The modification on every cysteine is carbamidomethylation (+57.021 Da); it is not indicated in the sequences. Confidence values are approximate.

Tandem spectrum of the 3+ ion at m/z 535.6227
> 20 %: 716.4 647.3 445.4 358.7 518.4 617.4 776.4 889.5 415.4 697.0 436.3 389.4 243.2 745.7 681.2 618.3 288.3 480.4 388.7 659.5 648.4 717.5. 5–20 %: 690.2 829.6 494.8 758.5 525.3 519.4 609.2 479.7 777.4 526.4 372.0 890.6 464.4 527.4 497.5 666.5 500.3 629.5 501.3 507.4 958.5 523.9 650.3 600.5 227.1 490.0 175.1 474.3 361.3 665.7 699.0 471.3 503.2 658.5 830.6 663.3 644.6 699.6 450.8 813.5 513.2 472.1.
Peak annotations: b_12^2 or b_6 716.4, y_5 647.3, y_7^2 445.4, b_6^2 358.7, y_4 518.4, b_5 617.4, y_6 776.4, y_7 889.5, b_7^2 415.4, y_3 389.4, b_5+i 618.3, y_2 288.3, y_6^2 388.7, b_11^2 659.5, y_5+i 648.4, y_11^2 690.2, b_7 829.6, y_8^2 494.8, y_4+i 519.4, y_6+i 777.4, y_7+i 890.6, y_4-H2O 500.3, b_8 958.5, y_1 175.1, b_7+i 830.6
Putative IDs:
* IIENFVLEEETIR [0.99]
PTMs: none
Theoretical neutral mass: 1603.8457 Da
Mass error: +0.3 ppm
Intensity explained: 60%
Cleavages seen: 9 of 12
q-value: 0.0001
Protein match: Uncharacterized protein (Tb11.01.2340, Q383M2)
Measured neutral mass: 1603.846 Da
Stretches of unproven order: E3-F5

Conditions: This one is from Trypanosoma brucei brucei TREU927. Enzymatic digestion was performed using trypsin. Data were collected on LTQ Orbitrap Elite. Fragment masses are of low resolution, good to about 0.5 m/z.